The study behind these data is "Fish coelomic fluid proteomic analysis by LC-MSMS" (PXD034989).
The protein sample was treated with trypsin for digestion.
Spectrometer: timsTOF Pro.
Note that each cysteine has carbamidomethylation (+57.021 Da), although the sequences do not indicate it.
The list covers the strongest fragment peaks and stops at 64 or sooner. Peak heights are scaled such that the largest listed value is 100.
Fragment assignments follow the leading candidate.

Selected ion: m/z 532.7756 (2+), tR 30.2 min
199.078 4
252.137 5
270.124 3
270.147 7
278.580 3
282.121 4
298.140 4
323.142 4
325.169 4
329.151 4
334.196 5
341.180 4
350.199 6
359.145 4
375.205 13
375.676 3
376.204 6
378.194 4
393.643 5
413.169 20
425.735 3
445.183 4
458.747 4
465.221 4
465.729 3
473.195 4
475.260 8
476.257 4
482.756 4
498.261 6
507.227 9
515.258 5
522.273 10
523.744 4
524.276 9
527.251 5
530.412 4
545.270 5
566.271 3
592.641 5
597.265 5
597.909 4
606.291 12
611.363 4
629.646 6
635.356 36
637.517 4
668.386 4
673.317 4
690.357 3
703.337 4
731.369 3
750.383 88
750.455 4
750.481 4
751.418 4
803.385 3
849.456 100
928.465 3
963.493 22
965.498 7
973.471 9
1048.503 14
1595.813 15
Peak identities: 375.205 (y_3 +MPK); 522.273 (y_4 +F); 635.356 (y_5 +I); 750.383 (y_6 +D); 849.456 (y_7 +V); 963.493 (y_8 +N); 298.140 (b_3-NH3); 413.169 (b_4-NH3); 673.317 (b_6-NH3); 507.227 (internal DIFM)
Ranking:
- TNVDIFMPK - 99%
Modifications: none | Mass error: -0.5 ppm | Matched intensity: 53% | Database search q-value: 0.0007 | Observed mass: 1063.537 Da | Stretches of unproven order: M7-K9